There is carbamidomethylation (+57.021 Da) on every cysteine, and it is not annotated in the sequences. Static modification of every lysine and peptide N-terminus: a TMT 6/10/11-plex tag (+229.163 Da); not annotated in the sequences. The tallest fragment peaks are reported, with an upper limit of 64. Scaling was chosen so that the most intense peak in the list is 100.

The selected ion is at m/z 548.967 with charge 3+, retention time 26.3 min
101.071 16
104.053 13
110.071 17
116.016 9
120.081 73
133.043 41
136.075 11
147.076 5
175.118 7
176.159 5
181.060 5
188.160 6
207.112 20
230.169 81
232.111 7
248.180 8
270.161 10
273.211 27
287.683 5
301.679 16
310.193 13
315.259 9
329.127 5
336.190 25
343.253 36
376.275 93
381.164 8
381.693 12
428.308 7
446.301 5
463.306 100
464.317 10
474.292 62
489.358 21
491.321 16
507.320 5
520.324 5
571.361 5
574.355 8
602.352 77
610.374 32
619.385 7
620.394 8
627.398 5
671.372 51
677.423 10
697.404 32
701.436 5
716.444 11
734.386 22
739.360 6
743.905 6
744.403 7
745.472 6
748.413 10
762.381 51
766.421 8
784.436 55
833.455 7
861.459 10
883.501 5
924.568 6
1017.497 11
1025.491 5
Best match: LMQCVSSFSK
Assignment confidence: confident, 99%
PTMs: only the fixed ones
Calculated mass: 1643.8781 Da
Bond coverage: 9 of 9
From protein: Exocyst complex component 2 (EXOC2, F1P2A7)
Protein positions: 840-849
Neutral mass: 1643.879 Da
Residues whose order the peaks leave open: none
Fragment annotation:
* 376.275 = y1
* 463.306 = y2
* 610.374 = y3
* 697.404 = y4
* 784.436 = y5
* 883.501 = y6
* 343.253 = b1
* 474.292 = b2
* 602.352 = b3
* 762.381 = b4
* 766.421 = y5-H2O
* 1017.497 = b7-H2O
* 315.259 = a1
* 446.301 = a2
* 574.355 = a3
* 734.386 = a4
* 101.071 = Q immonium
* 104.053 = M immonium
* 120.081 = F immonium
* 133.043 = C(cam) immonium
* 230.169 = tag ion

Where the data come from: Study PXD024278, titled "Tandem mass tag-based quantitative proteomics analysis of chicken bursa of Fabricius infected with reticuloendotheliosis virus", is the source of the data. Taxon: Gallus gallus. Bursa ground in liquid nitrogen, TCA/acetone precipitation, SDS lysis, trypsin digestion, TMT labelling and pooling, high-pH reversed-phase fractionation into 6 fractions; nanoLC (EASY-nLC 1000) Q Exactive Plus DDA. Sample details: strain: specific-pathogen-free chicken; material: bursa of Fabricius; fraction: 5. The proteins were cleaved with trypsin. Recorded with HCD fragmentation (instrument: Q Exactive Plus).